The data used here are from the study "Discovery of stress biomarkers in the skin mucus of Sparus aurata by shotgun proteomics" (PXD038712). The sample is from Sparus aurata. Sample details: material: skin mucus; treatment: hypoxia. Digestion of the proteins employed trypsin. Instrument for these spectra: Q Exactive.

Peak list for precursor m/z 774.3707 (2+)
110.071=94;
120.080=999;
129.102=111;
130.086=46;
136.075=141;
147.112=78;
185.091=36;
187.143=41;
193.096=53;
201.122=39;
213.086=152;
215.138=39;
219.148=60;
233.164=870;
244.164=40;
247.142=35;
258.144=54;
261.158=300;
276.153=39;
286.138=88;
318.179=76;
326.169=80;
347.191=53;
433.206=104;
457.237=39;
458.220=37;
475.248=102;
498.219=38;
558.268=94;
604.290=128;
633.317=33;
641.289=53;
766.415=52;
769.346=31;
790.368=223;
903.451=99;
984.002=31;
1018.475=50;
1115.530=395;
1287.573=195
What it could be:
1) FLGDPDIWEQAEK, 99%
Mods: none
Theoretical neutral mass: 1546.7304 Da
Bonds covered: 11 of 12
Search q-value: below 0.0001
Measured neutral mass: 1546.727 Da
Order not fixed by the main ion series: F1-L2
Peak annotations: 120.08 [immonium F]; 129.10 [y1-H2O]; 130.09 [y1-NH3]; 147.11 [y1]; 185.09 [DP-CO internal]; 213.09 [DP internal]; 233.16 [a2]; 258.14 [y2-H2O]; 261.16 [b2]; 276.15 [y2]; 286.14 [LGD internal]; 318.18 [b3]; 326.17 [PDI internal]; 347.19 [y3]; 433.21 [b4]; 457.24 [y4-H2O]; 458.22 [y4-NH3]; 475.25 [y4]; 558.27 [y9++]; 604.29 [y5]; 641.29 [PDIWE internal]; 769.35 [PDIWEQ internal]; 790.37 [y6]; 903.45 [y7]; 1018.48 [y8]; 1115.53 [y9]; 1287.57 [y11]